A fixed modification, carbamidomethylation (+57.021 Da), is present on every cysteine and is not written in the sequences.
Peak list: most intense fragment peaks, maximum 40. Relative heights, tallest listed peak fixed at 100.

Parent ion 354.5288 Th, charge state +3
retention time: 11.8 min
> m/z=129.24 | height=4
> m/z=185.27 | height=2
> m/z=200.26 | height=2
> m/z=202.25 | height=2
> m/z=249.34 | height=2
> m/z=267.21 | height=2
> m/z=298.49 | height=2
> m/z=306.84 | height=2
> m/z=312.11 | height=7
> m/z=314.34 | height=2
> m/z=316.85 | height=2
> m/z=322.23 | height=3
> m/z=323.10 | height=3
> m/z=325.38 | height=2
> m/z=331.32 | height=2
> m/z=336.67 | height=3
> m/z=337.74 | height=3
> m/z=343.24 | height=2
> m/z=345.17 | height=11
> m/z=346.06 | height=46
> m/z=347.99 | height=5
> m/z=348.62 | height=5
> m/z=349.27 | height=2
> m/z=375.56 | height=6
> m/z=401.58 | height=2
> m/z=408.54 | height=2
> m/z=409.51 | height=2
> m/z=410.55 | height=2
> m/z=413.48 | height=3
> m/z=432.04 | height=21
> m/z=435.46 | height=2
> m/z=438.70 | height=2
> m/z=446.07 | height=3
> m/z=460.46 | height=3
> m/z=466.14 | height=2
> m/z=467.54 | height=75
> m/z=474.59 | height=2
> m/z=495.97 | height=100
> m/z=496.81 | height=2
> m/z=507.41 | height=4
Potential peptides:
1. AGALHAQVER(+10) (99%)
Molecular formula: C38[13C]6H74N12[15N]4O14
Monoisotopic mass: 1060.5653 Da
Mass error: -0.7 ppm
Share of listed intensity explained: 59%
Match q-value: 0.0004
Protein: Myb-binding protein 1A (MYBBP1A, Q9BQG0)
Organism: Homo sapiens
Order taken from the database: L4-Q7, V8-E9
What each peak is:
> m/z=129.24 | height=4 | id=b2
> m/z=185.27 | height=2 | id=y1
> m/z=200.26 | height=2 | id=?
> m/z=202.25 | height=2 | id=?
> m/z=249.34 | height=2 | id=?
> m/z=267.21 | height=2 | id=?
> m/z=298.49 | height=2 | id=?
> m/z=306.84 | height=2 | id=?
> m/z=312.11 | height=7 | id=?
> m/z=314.34 | height=2 | id=?
> m/z=316.85 | height=2 | id=?
> m/z=322.23 | height=3 | id=?
> m/z=323.10 | height=3 | id=?
> m/z=325.38 | height=2 | id=?
> m/z=331.32 | height=2 | id=?
> m/z=336.67 | height=3 | id=?
> m/z=337.74 | height=3 | id=?
> m/z=343.24 | height=2 | id=?
> m/z=345.17 | height=11 | id=?
> m/z=346.06 | height=46 | id=?
> m/z=347.99 | height=5 | id=?
> m/z=348.62 | height=5 | id=?
> m/z=349.27 | height=2 | id=?
> m/z=375.56 | height=6 | id=?
> m/z=401.58 | height=2 | id=?
> m/z=408.54 | height=2 | id=?
> m/z=409.51 | height=2 | id=?
> m/z=410.55 | height=2 | id=?
> m/z=413.48 | height=3 | id=y3
> m/z=432.04 | height=21 | id=y7²⁺
> m/z=435.46 | height=2 | id=?
> m/z=438.70 | height=2 | id=?
> m/z=446.07 | height=3 | id=?
> m/z=460.46 | height=3 | id=?
> m/z=466.14 | height=2 | id=?
> m/z=467.54 | height=75 | id=y8²⁺
> m/z=474.59 | height=2 | id=?
> m/z=495.97 | height=100 | id=y9²⁺
> m/z=496.81 | height=2 | id=?
> m/z=507.41 | height=4 | id=?

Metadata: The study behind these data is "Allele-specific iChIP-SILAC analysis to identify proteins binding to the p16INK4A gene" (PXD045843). Organism(s): Homo sapiens. Sample conditions: strain: HCT116; material: cells; treatment: anti-FLAG immunoprecipitation (iChIP of p16INK4A locus). Digest: trypsin. The fragmentation method was CID, and the measurements were made on LTQ Orbitrap Velos. Expect fragment mass errors of up to 0.5 m/z.